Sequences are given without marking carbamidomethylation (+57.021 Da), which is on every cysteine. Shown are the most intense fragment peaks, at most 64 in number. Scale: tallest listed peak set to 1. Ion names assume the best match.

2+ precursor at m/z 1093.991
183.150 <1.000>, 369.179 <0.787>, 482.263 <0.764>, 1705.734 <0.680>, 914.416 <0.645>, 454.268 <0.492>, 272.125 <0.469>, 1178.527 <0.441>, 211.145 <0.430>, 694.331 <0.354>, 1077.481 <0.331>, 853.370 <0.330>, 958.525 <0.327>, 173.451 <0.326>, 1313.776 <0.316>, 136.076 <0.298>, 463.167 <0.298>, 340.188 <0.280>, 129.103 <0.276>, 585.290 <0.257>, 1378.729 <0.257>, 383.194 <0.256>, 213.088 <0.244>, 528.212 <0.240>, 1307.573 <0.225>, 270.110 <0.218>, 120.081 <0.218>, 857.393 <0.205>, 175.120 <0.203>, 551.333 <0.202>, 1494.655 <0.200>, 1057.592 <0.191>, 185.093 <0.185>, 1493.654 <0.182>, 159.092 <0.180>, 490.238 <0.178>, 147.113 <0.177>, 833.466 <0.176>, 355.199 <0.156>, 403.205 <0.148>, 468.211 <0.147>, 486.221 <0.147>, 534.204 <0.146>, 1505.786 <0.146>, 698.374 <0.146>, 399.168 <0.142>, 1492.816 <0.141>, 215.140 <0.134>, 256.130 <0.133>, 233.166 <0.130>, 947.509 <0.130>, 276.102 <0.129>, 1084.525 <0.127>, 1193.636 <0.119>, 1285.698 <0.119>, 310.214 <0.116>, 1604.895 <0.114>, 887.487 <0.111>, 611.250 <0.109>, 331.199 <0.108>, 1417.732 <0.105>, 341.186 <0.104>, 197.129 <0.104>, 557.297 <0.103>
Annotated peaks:
175.120 → y1 +R
403.205 → y5
490.238 → y6 +S
857.393 → y9 +YGF
914.416 → y10 +G
1077.481 → y11 +Y
1178.527 → y12 +T
1307.573 → y13 +E
1705.734 → y16 +PDW
853.370 → y16²⁺
272.125 → b3 +VGD
369.179 → b4 +P
482.263 → b5 +I
1493.654 → b13
129.103 → a2
341.186 → a4
454.268 → a5
183.150 → internal PI-CO
185.093 → internal DP-CO
211.145 → internal PI
213.088 → internal DP
270.110 → internal GDP
383.194 → internal GDPI
399.168 → internal PDW
528.212 → internal PDWE
120.081 → immonium F
136.076 → immonium Y
159.092 → immonium W
1494.655 → b13 M+1
Interpretation: VGDPIPDWETYGYGFSGGGGR (99%)
Molecular formula: C99H135N25O32; Explained intensity: 62%; Cleavages seen: 12 of 20; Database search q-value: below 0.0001; Order taken from the database: V1-D3, P6-W8, G14-F15
Likely also present: QM[+15.9949]FGAEGYEVVAINDLTSPK, 2+, precursor 1093.03. Ions: y1 147.113, b2 276.102, y3 331.199, y8 887.487, y9 958.525, y10 1057.592, y12 1285.698, y14 1505.786

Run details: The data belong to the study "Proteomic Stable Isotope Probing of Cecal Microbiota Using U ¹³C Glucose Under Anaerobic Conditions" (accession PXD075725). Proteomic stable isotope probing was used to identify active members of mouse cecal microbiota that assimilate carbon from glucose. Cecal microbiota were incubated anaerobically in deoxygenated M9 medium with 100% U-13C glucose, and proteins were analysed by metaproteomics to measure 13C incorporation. Protease: trypsin. The instrument was Orbitrap Fusion Lumos, and the fragmentation method was HCD.